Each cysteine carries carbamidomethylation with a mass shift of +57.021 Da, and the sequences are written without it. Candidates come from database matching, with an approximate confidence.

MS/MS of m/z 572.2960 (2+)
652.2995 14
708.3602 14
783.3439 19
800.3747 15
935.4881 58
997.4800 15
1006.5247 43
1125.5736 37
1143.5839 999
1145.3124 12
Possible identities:
  HAQVTDMK(hib)K 0.40
Peak assignments: 652.30 = b6; 708.36 = y5; 783.34 = b7; 935.49 = y7; 997.48 = b8; 1006.52 = y8; 1143.58 = precursor

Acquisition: Sample organism: Mus musculus. Conditions of this sample: material: kidney. Peptides were produced with trypsin as the protease. Spectra were acquired on timsTOF Pro. These are deconvoluted peaks, so an ion of higher charge, the precursor included, can appear at its 1+ m/z.